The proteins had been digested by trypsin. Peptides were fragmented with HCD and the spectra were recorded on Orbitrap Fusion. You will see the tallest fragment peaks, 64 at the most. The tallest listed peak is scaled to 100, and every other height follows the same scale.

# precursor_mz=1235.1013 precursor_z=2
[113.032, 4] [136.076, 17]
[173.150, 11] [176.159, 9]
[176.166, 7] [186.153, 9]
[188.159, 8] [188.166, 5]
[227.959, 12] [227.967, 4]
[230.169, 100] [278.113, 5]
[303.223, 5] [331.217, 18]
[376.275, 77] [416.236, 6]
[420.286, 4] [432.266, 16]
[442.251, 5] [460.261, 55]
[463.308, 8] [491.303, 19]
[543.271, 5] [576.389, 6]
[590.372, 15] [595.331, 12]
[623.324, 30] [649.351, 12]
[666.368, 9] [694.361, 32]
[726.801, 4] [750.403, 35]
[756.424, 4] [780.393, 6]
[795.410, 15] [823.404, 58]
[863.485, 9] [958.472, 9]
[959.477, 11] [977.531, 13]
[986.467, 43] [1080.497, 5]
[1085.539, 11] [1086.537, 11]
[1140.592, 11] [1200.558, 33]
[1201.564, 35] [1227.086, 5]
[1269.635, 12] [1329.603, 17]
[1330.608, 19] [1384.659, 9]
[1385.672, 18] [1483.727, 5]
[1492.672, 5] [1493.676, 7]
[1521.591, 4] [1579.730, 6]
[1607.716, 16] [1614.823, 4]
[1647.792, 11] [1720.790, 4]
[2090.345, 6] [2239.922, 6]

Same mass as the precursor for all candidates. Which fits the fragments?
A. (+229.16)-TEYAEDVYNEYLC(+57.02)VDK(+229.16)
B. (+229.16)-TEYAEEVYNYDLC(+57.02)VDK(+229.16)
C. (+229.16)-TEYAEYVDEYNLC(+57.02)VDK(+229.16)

C, (+229.16)-TEYAEYVDEYNLC(+57.02)VDK(+229.16).

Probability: 0.99
Fragment assignments: 136.076 imm(Y), 230.169 tag ion, 278.113 internal YN, 303.223 a1+, 331.217 b1+, 376.275 y1+, 432.266 a2+, 442.251 b2-H2O+, 460.261 b2+, 491.303 y2+, 590.372 y3+, 595.331 a3+, 623.324 b3+, 666.368 a4+, 694.361 b4+, 750.403 y4+, 795.410 a5+, 823.404 b5+, 863.485 y5+, 958.472 a6+, 959.477 a6+ 13C, 977.531 y6+, 986.467 b6+, 1085.539 b7+, 1086.537 b7+ 13C, 1140.592 y7+, 1200.558 b8+, 1201.564 b8+ 13C, 1269.635 y8+, 1329.603 b9+, 1330.608 b9+ 13C, 1384.659 y9+, 1483.727 y10+, 1492.672 b10+, 1493.676 b10+ 13C